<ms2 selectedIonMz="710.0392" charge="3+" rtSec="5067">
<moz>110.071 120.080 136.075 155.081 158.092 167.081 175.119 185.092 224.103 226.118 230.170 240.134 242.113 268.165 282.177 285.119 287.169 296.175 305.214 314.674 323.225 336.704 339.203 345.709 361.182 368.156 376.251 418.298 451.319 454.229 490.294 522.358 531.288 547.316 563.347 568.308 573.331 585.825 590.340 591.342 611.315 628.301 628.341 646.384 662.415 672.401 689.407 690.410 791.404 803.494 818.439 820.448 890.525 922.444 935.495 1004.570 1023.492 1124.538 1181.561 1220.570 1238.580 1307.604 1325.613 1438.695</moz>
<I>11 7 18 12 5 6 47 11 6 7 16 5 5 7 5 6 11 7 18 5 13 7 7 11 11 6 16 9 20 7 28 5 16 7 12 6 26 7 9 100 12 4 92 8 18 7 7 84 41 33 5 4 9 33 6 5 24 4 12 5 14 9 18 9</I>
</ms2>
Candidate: [TMTpro]-ANTVLSGGTTMYPGIADR (tentative, 50%) / [TMTpro]-ANTVLSGGTTMYPGLADR (tentative, 50%)
Precursor neutral mass: 2127.096 Da
Marked peaks (first sequence):
175.119,y1 +R
361.182,y3 +AD
531.288,y5 +GI
628.341,y6 +P
314.674,y6++
791.404,y7 +Y
922.444,y8 +M
1023.492,y9 +T
1124.538,y10 +T
1181.561,y11 +G
1238.580,y12 +G
1325.613,y13 +S
1438.695,y14 +L
376.251,b1 +[TMTpro]-A
490.294,b2 +N
591.342,b3 +T
690.410,b4 +V
803.494,b5 +L
890.525,b6 +S
1004.570,b8 +GG
158.092,y1-NH3
611.315,y6-NH3
1220.570,y12-H2O
1307.604,y13-H2O
573.331,b3-H2O
672.401,b4-H2O
563.347,a3
662.415,a4
155.081,PG internal
268.165,PGI internal
339.203,PGIA internal
454.229,PGIAD internal
136.075,imm. Y
305.214,whole tag

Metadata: The sample is from Mus musculus. Recorded for this sample: material: chondrocytes; extract: total protein (unenriched); fraction: 06. Digestion protease: trypsin. Analysis was carried out on Orbitrap Fusion Lumos.